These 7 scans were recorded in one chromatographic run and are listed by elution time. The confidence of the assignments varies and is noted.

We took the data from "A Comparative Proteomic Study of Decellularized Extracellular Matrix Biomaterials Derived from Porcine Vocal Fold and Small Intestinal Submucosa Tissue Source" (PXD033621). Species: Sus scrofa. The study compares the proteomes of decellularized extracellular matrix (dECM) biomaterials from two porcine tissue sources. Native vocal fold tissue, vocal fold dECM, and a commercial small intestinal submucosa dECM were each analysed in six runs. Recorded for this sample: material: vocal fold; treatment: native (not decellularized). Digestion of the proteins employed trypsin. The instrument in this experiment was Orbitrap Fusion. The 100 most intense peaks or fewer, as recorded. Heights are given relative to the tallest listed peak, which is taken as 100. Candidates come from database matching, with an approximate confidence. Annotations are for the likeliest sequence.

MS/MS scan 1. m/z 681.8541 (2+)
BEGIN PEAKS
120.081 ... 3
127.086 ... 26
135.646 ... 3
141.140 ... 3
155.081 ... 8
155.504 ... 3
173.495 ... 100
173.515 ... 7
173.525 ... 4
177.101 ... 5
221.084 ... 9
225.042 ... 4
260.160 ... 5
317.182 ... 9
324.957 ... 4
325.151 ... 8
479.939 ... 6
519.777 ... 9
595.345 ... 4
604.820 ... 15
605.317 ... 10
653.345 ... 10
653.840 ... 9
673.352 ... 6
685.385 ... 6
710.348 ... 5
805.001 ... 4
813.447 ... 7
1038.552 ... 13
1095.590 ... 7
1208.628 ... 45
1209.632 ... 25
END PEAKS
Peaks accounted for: 127.086 a2+, 155.081 b2+, 260.160 y2+, 317.182 y3+, 325.151 b4+, 519.777 y11++, 604.820 y13++, 605.317 y13++ M+1, 653.345 y14++, 673.352 precursor-NH3++, 685.385 y7+, 813.447 y9+, 1038.552 y11+, 1095.590 y12+, 1208.628 y13+, 1209.632 y13+ M+1
Best hit: GPP(ox)GPQGATGPLGP(ox)K (75%)

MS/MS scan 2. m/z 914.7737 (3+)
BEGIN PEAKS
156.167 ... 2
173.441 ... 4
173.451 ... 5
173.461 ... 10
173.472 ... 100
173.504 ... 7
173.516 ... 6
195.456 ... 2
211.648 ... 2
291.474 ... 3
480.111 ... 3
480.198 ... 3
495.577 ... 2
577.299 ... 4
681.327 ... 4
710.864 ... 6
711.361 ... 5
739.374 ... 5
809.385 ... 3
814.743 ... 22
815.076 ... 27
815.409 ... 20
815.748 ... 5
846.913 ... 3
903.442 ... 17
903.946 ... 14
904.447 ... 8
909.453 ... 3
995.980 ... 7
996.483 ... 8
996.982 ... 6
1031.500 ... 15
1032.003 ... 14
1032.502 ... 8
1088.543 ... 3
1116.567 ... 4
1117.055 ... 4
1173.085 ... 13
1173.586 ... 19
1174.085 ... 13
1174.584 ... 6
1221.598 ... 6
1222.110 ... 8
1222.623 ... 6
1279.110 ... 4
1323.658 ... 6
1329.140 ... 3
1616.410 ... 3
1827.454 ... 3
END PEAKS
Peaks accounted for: 577.299 y11++, 681.327 b8+, 710.864 y14++, 711.361 y14++ M+1, 739.374 y15++, 809.385 b10+, 846.913 y18++, 903.442 y19++, 903.946 y19++ M+1, 904.447 y19++ M+2, 995.980 y21++, 996.483 y21++ M+1, 996.982 y21++ M+2, 1031.500 y22++, 1032.003 y22++ M+1, 1032.502 y22++ M+2, 1116.567 y24++, 1173.085 y25++, 1173.586 y25++ M+1, 1174.085 y25++ M+2, 1174.584 y25++ M+3, 1221.598 y26++, 1323.658 y13+
Best hit: GEGGPP(ox)GIAGQP(ox)GGTGPP(ox)GPP(ox)GP(ox)QGVKGER (20%); alternatively GEGGPP(ox)GIAGQP(ox)GGTGPP(ox)GP(ox)P(ox)GPQGVKGER (20%)

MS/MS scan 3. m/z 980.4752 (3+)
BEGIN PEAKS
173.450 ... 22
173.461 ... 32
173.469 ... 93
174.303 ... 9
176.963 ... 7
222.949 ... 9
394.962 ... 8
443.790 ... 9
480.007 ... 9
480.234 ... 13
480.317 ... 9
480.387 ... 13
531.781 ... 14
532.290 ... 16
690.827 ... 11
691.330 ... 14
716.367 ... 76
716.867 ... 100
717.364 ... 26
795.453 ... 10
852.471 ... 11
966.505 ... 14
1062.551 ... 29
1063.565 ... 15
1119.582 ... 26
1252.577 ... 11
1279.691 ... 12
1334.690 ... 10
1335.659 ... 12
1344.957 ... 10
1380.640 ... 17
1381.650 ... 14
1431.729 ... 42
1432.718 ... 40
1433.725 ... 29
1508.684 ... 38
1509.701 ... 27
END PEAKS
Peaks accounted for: 531.781 y11++, 690.827 b16++, 691.330 b16++ M+1, 716.367 y16++, 716.867 y16++ M+1, 717.364 y16++ M+2, 795.453 y8+, 852.471 y9+, 1062.551 y11+, 1119.582 y12+, 1252.577 b14+, 1334.690 y15+, 1380.640 b16+, 1381.650 b16+ M+1, 1431.729 y16+, 1508.684 b17+
Best hit: GAP(ox)GEKGEGGP(ox)P(ox)GIAGQPGGTGPP(ox)GPP(ox)GPQGVK (30%)

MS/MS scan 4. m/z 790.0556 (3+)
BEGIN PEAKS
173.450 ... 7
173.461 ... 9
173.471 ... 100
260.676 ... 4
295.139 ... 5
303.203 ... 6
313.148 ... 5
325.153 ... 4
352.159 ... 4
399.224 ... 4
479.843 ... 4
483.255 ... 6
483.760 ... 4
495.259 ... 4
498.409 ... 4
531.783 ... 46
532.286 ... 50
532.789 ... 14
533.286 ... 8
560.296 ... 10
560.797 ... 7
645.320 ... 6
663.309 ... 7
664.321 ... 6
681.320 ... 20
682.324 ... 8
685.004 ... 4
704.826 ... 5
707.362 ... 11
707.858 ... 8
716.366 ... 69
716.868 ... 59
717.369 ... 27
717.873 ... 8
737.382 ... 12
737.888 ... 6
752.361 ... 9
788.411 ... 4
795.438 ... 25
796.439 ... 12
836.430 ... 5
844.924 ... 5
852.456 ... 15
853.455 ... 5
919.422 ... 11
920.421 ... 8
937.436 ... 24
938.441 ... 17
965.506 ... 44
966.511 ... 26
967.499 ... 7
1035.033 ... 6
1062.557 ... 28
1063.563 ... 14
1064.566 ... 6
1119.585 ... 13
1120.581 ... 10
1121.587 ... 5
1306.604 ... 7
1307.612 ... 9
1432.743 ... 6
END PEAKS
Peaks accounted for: 303.203 y3+, 325.153 int. GGPP(ox), 483.255 y10++, 483.760 y10++ M+1, 531.783 y11++, 532.286 y11++ M+1, 532.789 y11++ M+2, 533.286 y11++ M+3, 560.296 y12++, 560.797 y12++ M+1, 663.309 b8-H2O+, 681.320 b8+, 682.324 b8+ M+1, 707.362 y16-H2O++, 707.858 y16-H2O++ M+1, 716.366 y16++, 716.868 y16++ M+1, 717.369 y16++ M+2, 717.873 y16++ M+3, 752.361 b9+, 795.438 y8+, 796.439 y8+ M+1, 852.456 y9+, 853.455 y9+ M+1, 919.422 b11-H2O+, 920.421 b11-H2O+ M+1, 937.436 b11+, 938.441 b11+ M+1, 965.506 y10+, 966.511 y10+ M+1, 1062.557 y11+, 1063.563 y11+ M+1, 1064.566 y11+ M+2, 1119.585 y12+, 1120.581 y12+ M+1, 1121.587 y12+ M+2, 1306.604 b16+, 1307.612 b16+ M+1
Best hit: GEGGPP(ox)GIAGQPGGTGPP(ox)GPP(ox)GPQGVK (35%)

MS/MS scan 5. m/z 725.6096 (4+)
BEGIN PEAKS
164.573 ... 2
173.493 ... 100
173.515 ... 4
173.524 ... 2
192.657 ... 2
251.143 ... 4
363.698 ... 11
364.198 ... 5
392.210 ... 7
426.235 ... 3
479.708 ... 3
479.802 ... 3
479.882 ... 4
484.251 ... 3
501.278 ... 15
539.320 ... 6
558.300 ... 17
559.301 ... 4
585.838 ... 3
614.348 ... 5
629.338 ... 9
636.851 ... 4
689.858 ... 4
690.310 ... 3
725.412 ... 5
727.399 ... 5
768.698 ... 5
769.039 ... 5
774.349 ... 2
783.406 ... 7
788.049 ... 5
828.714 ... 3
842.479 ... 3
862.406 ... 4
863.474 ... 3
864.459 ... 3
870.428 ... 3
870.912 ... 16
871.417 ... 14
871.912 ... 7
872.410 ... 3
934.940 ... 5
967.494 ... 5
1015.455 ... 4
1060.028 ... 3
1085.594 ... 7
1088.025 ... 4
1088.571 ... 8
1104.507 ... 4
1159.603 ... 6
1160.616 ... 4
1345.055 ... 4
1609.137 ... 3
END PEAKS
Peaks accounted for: 251.143 y5++, 363.698 y8++, 364.198 y8++ M+1, 392.210 y9++, 426.235 b5+, 484.251 y5-NH3+, 501.278 y5+, 539.320 b6+, 558.300 y6+, 559.301 y6+ M+1, 629.338 y7+, 768.698 y26+++, 769.039 y26+++ M+1, 783.406 y9+, 862.406 y19-NH3++, 863.474 b10+, 870.912 y19++, 871.417 y19++ M+1, 871.912 y19++ M+2, 872.410 y19++ M+3, 934.940 y21++, 1088.571 b13+, 1159.603 b14+, 1160.616 b14+ M+1
Best hit: GLTGPIGPP(ox)GPAGAP(ox)GDKGETGP(ox)SGPAGPTGAR (35%)

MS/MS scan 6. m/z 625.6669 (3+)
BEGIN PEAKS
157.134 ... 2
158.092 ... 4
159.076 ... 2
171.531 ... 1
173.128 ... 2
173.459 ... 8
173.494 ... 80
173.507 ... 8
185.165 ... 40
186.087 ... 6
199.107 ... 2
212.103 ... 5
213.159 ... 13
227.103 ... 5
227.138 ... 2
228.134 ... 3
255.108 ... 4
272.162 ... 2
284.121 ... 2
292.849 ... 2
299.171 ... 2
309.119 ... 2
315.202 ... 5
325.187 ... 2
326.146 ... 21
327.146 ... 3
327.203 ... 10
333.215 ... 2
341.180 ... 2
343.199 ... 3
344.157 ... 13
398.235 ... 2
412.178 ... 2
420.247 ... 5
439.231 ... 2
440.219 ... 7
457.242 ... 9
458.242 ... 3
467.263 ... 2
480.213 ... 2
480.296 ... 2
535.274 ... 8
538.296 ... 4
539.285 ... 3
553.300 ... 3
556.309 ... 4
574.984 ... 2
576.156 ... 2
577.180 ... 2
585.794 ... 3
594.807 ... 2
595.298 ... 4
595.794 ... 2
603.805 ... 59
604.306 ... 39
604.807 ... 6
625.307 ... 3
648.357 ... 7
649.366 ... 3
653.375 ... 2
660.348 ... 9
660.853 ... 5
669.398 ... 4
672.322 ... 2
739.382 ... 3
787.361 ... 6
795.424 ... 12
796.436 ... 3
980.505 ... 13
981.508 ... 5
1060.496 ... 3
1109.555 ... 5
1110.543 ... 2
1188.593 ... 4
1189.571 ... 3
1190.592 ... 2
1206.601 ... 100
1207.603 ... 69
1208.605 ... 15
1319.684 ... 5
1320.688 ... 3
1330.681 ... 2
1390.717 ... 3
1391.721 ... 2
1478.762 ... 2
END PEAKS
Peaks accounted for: 158.092 int. NA-CO, 159.076 int. AS, 185.165 a2+, 186.087 int. NA, 199.107 int. PE-CO, 213.159 b2+, 227.103 int. PE, 228.134 int. LN, 272.162 int. SAI, 299.171 int. LNA, 315.202 y2-H2O+, 327.203 b3+, 333.215 y2+, 343.199 int. ASAI, 344.157 int. NASA, 398.235 b4+, 420.247 y3+, 467.263 b5-H2O+, 535.274 y4+, 538.296 b6-H2O+, 539.285 b6-NH3+, 556.309 b6+, 594.807 y10-H2O++, 595.298 y10-NH3++, 595.794 y10-NH3++ M+1, 603.805 y10++, 604.306 y10++ M+1, 604.807 y10++ M+2, 648.357 y5+, 649.366 y5+ M+1, 660.348 y11++, 660.853 y11++ M+1, 669.398 b7+, 739.382 y13++, 795.424 y6+, 980.505 y8+, 981.508 y8+ M+1, 1109.555 y9+, 1188.593 y10-H2O+, 1189.571 y10-NH3+, 1206.601 y10+, 1207.603 y10+ M+1, 1208.605 y10+ M+2, 1319.684 y11+, 1320.688 y11+ M+1, 1390.717 y12+, 1391.721 y12+ M+1
Best hit: VLNASAIPEGQFIDSK(cm)K (65%); alternatively VLNASAIPEGQFIDSKK(cm) (10%)

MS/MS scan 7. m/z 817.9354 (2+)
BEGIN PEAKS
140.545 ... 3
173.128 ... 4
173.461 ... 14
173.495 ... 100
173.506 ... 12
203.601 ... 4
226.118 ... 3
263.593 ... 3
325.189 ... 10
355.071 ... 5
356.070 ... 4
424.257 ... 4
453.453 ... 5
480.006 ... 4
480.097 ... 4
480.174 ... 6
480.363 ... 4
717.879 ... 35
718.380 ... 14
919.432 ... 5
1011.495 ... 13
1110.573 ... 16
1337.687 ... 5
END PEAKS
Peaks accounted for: 173.128 a2+, 226.118 int. PGA, 325.189 int. PGAV, 424.257 int. PGAVV, 717.879 y14++, 718.380 y14++ M+1, 1011.495 y9+, 1110.573 y10+, 1337.687 y13+
Best hit: SLPGAVVN(deam)GIEVYSTK (75%)